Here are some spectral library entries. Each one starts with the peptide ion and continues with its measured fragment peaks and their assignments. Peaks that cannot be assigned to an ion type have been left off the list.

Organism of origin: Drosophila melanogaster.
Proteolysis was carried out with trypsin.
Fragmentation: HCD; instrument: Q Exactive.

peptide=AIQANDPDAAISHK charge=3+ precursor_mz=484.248
m/z=101.072 | rel_int=409 | id=immonium Q
m/z=110.072 | rel_int=272 | id=immonium H
m/z=129.102 | rel_int=268 | id=y1-H2O
m/z=130.086 | rel_int=190 | id=y1-NH3
m/z=147.113 | rel_int=283 | id=y1
m/z=157.134 | rel_int=999 | id=a2
m/z=185.128 | rel_int=212 | id=b2
m/z=266.162 | rel_int=170 | id=y2-H2O
m/z=284.167 | rel_int=176 | id=y2
m/z=371.202 | rel_int=304 | id=y3
m/z=555.323 | rel_int=105 | id=y5
m/z=626.363 | rel_int=150 | id=y6
m/z=741.386 | rel_int=115 | id=y7
m/z=838.443 | rel_int=221 | id=y8
Estimated confidence: high

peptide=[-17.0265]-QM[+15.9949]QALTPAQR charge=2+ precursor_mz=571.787
m/z=101.071 | rel_int=265 | id=immonium Q
m/z=158.092 | rel_int=222 | id=y1-NH3
m/z=175.119 | rel_int=999 | id=y1
m/z=259.074 | rel_int=383 | id=b2
m/z=387.132 | rel_int=648 | id=b3
m/z=454.239 | rel_int=159 | id=y4-NH3
m/z=458.172 | rel_int=193 | id=b4
m/z=471.270 | rel_int=673 | id=y4
m/z=685.397 | rel_int=283 | id=y6
Estimated confidence: high

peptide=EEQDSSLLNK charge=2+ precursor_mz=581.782
m/z=101.071 | rel_int=728 | id=immonium Q
m/z=102.055 | rel_int=506 | id=a1
m/z=129.102 | rel_int=999 | id=y1-H2O
m/z=130.087 | rel_int=221 | id=y1-NH3
m/z=147.112 | rel_int=378 | id=y1
m/z=231.098 | rel_int=506 | id=a2
m/z=241.082 | rel_int=647 | id=b2-H2O
m/z=243.145 | rel_int=150 | id=y2-H2O
m/z=244.129 | rel_int=377 | id=y2-NH3
m/z=259.091 | rel_int=121 | id=b2
m/z=261.156 | rel_int=899 | id=y2
m/z=270.145 | rel_int=185 | id=int SSL-H2O
m/z=272.088 | rel_int=205 | id=int DSS-H2O
m/z=288.155 | rel_int=138 | id=int SSL
m/z=290.096 | rel_int=115 | id=int DSS
m/z=357.215 | rel_int=77 | id=y3-NH3
m/z=369.141 | rel_int=222 | id=b3-H2O
m/z=374.240 | rel_int=447 | id=y3
m/z=401.238 | rel_int=88 | id=int SSLL
m/z=403.183 | rel_int=95 | id=int DSSL
m/z=484.167 | rel_int=103 | id=b4-H2O
m/z=487.327 | rel_int=155 | id=y4
m/z=574.358 | rel_int=122 | id=y5
m/z=661.386 | rel_int=159 | id=y6
m/z=776.415 | rel_int=172 | id=y7
Estimated confidence: high

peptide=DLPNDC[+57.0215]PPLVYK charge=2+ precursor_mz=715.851
m/z=129.102 | rel_int=585 | id=y1-H2O
m/z=130.086 | rel_int=340 | id=y1-NH3
m/z=133.043 | rel_int=159 | id=immonium C(cam)
m/z=136.076 | rel_int=484 | id=immonium Y
m/z=147.113 | rel_int=598 | id=y1
m/z=201.123 | rel_int=999 | id=a2
m/z=310.176 | rel_int=522 | id=y2
m/z=409.246 | rel_int=169 | id=y3
m/z=619.383 | rel_int=206 | id=y5
m/z=876.467 | rel_int=155 | id=y7
m/z=1105.534 | rel_int=124 | id=y9
Estimated confidence: high